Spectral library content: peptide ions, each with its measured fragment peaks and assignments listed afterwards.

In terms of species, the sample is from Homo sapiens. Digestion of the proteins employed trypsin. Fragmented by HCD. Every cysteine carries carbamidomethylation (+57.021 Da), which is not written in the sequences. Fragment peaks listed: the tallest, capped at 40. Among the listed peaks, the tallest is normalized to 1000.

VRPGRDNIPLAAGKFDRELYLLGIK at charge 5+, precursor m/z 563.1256
(110.071,108) | (120.081,128) b(2)-NH3++ | (129.102,467) y(1)-H2O+ | (130.086,334) y(1)-NH3+ | (136.076,183) imm. Y
(147.113,374) y(1)+ | (186.123,118) int(GK) | (239.150,168) b(2)-NH3+ | (317.218,171) y(3)+ | (341.193,130) b(6)++
(398.215,420) b(7)++ | (430.303,127) y(4)+ | (440.759,451) | (446.240,207) b(8)-NH3++ | (454.756,1000) b(8)++
(494.260,270) | (502.782,212) | (541.647,121) y(14)+++ | (545.827,310) | (559.826,656) b(10)++
(581.346,229) | (595.343,686) b(11)++ | (607.346,108) | (608.821,268) | (630.862,184) b(12)++
(659.372,235) b(13)++ | (664.338,106) | (665.345,322) | (683.890,368) y(11)++ | (703.045,200)
(754.413,261) | (757.078,237) b(20)+++ | (776.447,329) y(13)++ | (778.392,152) b(7)-NH3+ | (794.774,222) b(21)+++
(811.966,249) y(14)++ | (847.483,230) y(15)++ | (851.474,362) b(23)+++ | (891.473,206) b(8)-NH3+ | (990.466,129)
Confidence: very strong, 99%

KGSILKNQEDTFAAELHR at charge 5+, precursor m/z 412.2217
(120.081,1000) imm. F | (129.102,479) | (133.086,385) | (143.081,175) int(AA) | (175.119,271) y(1)+
(191.117,81) int(FA-CO) | (213.134,95) y(3)++ | (219.112,74) int(FA) | (221.128,242) int(TF-CO) | (239.162,69)
(249.123,99) int(TF) | (259.043,797) | (261.040,313) | (268.650,68) y(4)-H2O++ | (295.011,753)
(301.141,231) | (305.991,945) | (312.177,286) y(2)+ | (313.175,528) y(5)++ | (327.078,68)
(335.008,95) | (337.022,392) | (348.693,584) y(6)++ | (369.123,240) | (376.866,413)
(379.748,70) | (386.239,475) b(4)+ | (394.878,706) | (402.885,741) | (405.417,71)
(422.225,317) y(7)++ | (425.263,501) y(3)+ | (426.751,71) b(8)-NH3++ | (549.288,70) | (554.307,522) y(4)+
(557.299,102) b(10)++ | (615.269,99) | (625.342,597) y(5)+ | (696.378,524) y(6)+ | (1917.737,74)
Confidence: very strong, 99%

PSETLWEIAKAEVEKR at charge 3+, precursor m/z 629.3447
(120.082,102) | (129.103,271) | (136.077,89) | (157.098,203) a(2)+ | (159.093,92) imm. W
(167.083,72) b(2)-H2O+ | (175.120,213) y(1)+ | (185.094,204) b(2)+ | (200.141,91) int(AK) | (296.127,138) b(3)-H2O+
(303.216,322) y(2)+ | (314.137,99) b(3)+ | (315.043,86) | (316.131,72) int(WE) | (415.188,111) b(4)+
(430.257,80) y(7)++ | (465.776,67) y(8)++ | (471.993,73) | (496.998,86) | (510.261,70) b(5)-H2O+
(522.320,92) y(9)++ | (528.271,77) b(5)+ | (531.336,112) | (586.842,119) y(10)++ | (623.342,89) precursor-H2O+++
(660.375,147) y(5)+ | (679.880,362) y(11)++ | (731.411,517) y(6)+ | (736.423,203) y(12)++ | (786.948,320) y(13)++
(842.455,66) | (843.386,132) | (851.470,398) y(14)++ | (859.509,258) y(7)+ | (885.979,91) y(15)-H2O++
(894.986,1000) y(15)++ | (930.546,331) y(8)+ | (1043.633,164) y(9)+ | (1172.676,126) y(10)+ | (1358.749,96) y(11)+
Confidence: very strong, 99%